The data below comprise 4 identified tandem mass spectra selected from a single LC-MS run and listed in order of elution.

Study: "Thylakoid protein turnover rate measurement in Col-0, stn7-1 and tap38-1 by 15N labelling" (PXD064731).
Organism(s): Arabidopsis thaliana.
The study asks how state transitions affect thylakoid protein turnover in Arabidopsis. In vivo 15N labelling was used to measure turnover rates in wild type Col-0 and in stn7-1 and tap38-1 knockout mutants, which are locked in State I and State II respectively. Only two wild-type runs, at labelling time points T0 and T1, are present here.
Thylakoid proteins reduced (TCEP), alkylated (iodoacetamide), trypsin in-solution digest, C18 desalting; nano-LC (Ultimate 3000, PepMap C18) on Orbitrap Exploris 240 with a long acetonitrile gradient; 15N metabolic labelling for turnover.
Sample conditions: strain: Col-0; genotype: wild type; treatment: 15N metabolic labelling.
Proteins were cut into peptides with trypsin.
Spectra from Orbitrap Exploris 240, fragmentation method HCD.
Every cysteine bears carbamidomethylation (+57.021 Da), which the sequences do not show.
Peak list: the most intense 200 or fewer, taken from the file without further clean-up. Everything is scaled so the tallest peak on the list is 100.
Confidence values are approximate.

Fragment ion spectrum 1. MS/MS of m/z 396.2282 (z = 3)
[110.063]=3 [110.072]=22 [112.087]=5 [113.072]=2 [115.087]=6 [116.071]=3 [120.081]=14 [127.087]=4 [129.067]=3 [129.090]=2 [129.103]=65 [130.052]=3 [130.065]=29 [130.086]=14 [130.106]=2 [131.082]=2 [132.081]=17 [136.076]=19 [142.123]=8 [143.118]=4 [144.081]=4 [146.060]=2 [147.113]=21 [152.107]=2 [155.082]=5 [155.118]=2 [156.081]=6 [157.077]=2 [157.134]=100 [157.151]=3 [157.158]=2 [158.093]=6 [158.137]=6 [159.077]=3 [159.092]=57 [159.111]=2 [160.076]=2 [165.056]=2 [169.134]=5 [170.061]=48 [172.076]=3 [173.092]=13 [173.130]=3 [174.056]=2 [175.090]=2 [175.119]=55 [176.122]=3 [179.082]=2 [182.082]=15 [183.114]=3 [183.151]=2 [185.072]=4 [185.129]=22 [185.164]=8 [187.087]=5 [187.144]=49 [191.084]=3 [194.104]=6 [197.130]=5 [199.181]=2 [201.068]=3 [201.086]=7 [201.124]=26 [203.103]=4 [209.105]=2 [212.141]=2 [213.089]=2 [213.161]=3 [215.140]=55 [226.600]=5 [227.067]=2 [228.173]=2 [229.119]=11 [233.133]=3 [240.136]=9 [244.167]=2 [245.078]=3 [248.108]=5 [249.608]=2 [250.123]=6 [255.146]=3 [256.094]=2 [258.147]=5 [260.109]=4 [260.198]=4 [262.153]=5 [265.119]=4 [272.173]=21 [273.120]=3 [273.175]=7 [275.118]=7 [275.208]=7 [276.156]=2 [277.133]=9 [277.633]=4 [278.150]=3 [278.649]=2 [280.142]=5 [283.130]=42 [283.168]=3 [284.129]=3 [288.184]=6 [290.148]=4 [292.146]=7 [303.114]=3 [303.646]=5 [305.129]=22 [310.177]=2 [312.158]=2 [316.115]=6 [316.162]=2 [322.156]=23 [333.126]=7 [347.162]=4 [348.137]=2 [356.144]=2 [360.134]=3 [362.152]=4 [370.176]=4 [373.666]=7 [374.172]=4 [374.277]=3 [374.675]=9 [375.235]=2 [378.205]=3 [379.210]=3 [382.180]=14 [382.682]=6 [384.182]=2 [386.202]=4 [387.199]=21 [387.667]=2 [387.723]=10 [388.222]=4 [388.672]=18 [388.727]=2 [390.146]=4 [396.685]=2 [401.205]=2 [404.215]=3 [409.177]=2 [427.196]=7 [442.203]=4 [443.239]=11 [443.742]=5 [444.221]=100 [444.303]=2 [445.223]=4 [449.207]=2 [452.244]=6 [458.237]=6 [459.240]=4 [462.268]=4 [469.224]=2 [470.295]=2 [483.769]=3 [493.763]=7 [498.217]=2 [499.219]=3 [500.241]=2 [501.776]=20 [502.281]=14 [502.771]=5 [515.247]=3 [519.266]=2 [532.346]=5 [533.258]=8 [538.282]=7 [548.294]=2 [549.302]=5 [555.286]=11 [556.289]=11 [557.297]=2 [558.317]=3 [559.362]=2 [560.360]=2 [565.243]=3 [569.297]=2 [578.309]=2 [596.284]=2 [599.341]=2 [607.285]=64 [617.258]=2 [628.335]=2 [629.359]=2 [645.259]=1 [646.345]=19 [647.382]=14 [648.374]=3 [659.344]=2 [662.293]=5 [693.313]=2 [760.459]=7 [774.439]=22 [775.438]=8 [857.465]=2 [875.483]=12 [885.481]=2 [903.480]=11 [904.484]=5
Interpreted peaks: 147.11 (y1 +K); 276.16 (y2 +E); 404.22 (y3 +Q); 533.26 (y4 +E); 646.35 (y5 +L); 774.44 (y6 +K); 387.72 (y6 2+); 903.48 (y7 +E); 452.24 (y7 2+); 501.78 (y8 2+ +V); 558.32 (y9 2+ +I); 185.13 (b2 +AI); 129.10 (y1-H2O); 130.09 (y1-NH3); 258.15 (y2-H2O); 386.20 (y3-H2O); 515.25 (y4-H2O); 628.34 (y5-H2O); 443.24 (y7-H2O 2+); 157.13 (a2); 388.22 (y6 2+ isotope); 388.73 (y6 2+ 2nd isotope); 443.74 (y7-H2O 2+ isotope); 502.28 (y8 2+ isotope); 775.44 (y6 isotope); 904.48 (y7 isotope)
Proposed peptide: AIVEKLEQEK (99%)
PTMs: none; Intensity explained: 23%; Measured neutral mass: 1185.663 Da; Stretches of unproven order: none
Likely co-fragmented peptide: LAEDIDSAVKK, charge 3, m/z 396.89; its peaks: 275.21 (y2); 374.28 (y3); 532.35 (y5); 760.46 (y7); 875.48 (y8)

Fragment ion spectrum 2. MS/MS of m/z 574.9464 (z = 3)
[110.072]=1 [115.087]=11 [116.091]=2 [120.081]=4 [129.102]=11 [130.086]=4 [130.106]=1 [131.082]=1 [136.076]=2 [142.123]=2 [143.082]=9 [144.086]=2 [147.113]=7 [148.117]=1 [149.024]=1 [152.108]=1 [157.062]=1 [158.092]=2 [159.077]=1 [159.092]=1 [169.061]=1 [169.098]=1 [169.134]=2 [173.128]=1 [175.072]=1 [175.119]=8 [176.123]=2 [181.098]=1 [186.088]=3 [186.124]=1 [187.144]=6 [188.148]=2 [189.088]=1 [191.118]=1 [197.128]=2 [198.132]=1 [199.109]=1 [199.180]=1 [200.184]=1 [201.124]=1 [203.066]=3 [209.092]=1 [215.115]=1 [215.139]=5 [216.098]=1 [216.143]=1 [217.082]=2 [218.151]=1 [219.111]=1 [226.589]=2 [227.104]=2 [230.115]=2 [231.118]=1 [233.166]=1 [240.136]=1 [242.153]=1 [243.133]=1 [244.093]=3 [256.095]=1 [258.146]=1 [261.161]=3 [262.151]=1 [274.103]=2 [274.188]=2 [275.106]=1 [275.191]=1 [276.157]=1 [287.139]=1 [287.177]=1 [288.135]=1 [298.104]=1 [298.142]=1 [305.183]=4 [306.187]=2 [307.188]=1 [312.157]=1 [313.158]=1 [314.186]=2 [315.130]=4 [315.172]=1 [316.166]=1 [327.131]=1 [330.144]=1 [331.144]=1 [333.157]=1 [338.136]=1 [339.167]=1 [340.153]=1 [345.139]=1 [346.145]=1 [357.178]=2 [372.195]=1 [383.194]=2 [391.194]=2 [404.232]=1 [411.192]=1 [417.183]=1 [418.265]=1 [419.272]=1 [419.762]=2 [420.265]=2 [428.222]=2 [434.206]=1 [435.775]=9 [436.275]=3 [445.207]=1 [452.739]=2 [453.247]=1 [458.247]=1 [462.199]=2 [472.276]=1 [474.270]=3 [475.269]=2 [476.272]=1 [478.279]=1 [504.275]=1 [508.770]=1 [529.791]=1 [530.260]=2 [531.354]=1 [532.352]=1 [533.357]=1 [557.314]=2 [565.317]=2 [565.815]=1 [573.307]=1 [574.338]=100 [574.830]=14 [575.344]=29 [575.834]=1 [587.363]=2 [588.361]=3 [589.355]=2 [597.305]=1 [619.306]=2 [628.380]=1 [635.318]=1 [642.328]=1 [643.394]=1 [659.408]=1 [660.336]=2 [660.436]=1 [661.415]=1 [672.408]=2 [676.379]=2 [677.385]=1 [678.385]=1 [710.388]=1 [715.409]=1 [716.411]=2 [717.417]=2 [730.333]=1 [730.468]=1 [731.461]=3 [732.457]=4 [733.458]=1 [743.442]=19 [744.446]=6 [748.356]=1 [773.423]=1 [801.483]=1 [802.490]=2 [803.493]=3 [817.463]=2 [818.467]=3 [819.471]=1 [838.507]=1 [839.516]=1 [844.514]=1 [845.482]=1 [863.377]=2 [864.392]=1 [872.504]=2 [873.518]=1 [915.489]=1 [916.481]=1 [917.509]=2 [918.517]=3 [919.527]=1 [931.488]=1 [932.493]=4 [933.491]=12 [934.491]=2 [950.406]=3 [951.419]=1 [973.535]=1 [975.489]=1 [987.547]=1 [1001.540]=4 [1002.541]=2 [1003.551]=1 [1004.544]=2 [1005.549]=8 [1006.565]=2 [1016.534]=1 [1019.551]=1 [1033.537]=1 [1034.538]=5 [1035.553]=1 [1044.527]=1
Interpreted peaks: 175.12 (y1 +R); 262.15 (y2 +S); 391.19 (y3 +E); 504.28 (y4 +L); 619.31 (y5 +D); 748.36 (y6 +E); 863.38 (y7 +D); 950.41 (y8 +S); 573.31 (b5); 660.34 (b6 +S); 773.42 (b7 +I); 975.49 (b9 +SD); 158.09 (y1-NH3); 730.33 (y6-H2O); 642.33 (b6-H2O); 136.08 (immonium Y); 176.12 (y1 isotope)
Proposed peptide: KPPSYSISDEDLESR (90%)
PTMs: none; Intensity explained: 6%; Measured neutral mass: 1721.817 Da; Stretches of unproven order: K1-Y5

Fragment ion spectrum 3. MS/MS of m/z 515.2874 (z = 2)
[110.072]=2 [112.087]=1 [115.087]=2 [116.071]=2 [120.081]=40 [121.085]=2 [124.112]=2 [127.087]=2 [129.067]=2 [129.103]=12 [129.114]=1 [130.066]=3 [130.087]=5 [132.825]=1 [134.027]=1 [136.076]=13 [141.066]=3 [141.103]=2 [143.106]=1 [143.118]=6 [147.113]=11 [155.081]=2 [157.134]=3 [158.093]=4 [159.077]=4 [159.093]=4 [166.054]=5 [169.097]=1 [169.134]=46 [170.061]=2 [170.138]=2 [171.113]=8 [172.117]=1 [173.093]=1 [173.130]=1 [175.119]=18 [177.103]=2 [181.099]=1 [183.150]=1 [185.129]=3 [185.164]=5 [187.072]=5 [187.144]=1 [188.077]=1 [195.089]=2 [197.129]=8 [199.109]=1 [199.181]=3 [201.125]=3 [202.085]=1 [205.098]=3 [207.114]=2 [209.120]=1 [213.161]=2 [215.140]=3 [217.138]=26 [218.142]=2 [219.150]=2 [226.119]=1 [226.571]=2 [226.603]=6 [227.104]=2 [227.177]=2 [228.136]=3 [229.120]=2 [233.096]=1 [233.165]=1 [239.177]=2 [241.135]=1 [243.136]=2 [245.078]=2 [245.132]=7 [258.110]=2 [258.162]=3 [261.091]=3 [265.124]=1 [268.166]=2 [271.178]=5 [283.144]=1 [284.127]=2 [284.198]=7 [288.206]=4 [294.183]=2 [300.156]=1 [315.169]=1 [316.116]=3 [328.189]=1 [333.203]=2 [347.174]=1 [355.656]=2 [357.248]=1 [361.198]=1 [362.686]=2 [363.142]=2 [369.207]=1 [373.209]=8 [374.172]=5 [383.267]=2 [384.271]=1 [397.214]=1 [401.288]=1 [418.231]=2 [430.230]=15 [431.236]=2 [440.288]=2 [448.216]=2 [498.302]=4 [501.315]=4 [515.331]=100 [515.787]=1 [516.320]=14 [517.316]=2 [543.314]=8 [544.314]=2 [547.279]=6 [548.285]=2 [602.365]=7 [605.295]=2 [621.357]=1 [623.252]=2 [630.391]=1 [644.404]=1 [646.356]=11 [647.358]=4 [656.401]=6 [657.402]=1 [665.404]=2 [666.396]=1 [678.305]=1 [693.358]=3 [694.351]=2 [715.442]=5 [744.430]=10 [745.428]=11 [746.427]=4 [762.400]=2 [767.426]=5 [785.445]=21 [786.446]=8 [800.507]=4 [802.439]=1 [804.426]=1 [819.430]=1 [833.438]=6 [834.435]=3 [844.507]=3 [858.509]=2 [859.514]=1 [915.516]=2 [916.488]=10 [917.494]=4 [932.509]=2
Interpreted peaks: 147.11 (y1 +K); 373.21 (y3 +PE); 430.23 (y4 +G); 543.31 (y5 +L); 656.40 (y6 +L); 785.45 (y7 +E); 916.49 (y8 +M); 245.13 (b2 +LM); 374.17 (b3 +E); 129.10 (y1-H2O); 130.09 (y1-NH3); 767.43 (y7-H2O); 217.14 (a2); 268.17 (internal LGP); 284.13 (internal GPE); 218.14 (a2 isotope); 431.24 (y4 isotope); 544.31 (y5 isotope); 657.40 (y6 isotope); 786.45 (y7 isotope); 917.49 (y8 isotope)
Proposed peptide: LMELLGPEK (99%)
PTMs: none; Intensity explained: 22%; Measured neutral mass: 1028.560 Da; Stretches of unproven order: P7-E8
Likely co-fragmented peptide: VALVVVTGDR, charge 2, m/z 514.81; its peaks: 171.11 (b2); 175.12 (y1); 284.20 (b3); 383.27 (b4); 448.22 (y4); 646.36 (y6); 858.51 (y8)

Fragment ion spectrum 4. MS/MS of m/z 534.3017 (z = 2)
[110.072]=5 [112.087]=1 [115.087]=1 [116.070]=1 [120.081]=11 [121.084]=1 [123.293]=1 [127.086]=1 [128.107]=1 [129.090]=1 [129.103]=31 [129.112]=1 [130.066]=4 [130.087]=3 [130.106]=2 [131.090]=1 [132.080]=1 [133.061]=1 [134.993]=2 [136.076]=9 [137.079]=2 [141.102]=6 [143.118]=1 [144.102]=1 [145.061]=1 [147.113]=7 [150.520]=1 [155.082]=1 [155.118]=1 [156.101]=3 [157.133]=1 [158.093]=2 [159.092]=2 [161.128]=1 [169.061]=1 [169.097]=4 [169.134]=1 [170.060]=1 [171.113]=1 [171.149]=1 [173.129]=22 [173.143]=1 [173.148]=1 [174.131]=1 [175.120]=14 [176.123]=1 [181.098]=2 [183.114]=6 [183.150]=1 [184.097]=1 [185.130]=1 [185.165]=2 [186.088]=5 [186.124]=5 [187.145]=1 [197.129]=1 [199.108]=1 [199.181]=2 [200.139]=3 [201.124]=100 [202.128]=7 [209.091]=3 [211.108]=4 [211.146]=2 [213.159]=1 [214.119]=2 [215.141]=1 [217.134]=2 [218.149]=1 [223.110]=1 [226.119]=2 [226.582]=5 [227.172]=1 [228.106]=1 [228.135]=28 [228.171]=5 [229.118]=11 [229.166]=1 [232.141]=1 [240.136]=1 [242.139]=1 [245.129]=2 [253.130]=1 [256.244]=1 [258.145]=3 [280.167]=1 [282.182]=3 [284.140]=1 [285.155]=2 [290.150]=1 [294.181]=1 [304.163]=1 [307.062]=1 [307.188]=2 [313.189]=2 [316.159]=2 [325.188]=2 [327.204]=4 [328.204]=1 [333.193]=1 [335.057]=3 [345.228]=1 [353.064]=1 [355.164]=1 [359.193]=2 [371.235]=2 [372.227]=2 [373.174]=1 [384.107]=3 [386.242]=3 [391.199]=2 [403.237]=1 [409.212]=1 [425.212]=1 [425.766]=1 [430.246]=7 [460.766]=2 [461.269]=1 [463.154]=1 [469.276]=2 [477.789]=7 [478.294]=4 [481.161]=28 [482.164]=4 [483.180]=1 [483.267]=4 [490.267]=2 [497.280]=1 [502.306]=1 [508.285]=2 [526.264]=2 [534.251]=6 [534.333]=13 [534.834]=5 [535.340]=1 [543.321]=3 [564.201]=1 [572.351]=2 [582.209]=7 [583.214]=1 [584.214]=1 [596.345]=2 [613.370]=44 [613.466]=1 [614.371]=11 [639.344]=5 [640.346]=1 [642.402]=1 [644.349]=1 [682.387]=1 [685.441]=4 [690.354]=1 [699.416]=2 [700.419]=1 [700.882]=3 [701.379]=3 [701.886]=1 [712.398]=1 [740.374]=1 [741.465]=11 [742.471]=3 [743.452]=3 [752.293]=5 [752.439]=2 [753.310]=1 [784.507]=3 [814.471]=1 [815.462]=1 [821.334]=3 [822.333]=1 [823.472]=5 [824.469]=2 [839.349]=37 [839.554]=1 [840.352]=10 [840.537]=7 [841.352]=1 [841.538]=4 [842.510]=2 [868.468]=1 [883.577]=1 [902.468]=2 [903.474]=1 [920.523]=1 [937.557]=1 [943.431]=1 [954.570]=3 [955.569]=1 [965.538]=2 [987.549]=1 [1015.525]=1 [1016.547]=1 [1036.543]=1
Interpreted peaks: 175.12 (y1 +R); 425.21 (y3 +YS); 526.26 (y4 +T); 639.34 (y5 +L); 752.44 (y6 +I); 823.47 (y7 +A); 920.52 (y8 +P); 460.77 (y8 2+); 245.13 (b2 +FP); 158.09 (y1-NH3); 403.24 (y7-H2O 2+); 217.13 (a2); 112.09 (immonium R-NH3); 120.08 (immonium F); 136.08 (immonium Y); 121.08 (immonium F isotope); 137.08 (immonium Y isotope); 176.12 (y1 isotope); 461.27 (y8 2+ isotope); 640.35 (y5 isotope); 824.47 (y7 isotope)
Proposed peptide: FPAILTYSR (90%)
PTMs: none; Intensity explained: 9%; Measured neutral mass: 1066.589 Da; Stretches of unproven order: Y7-S8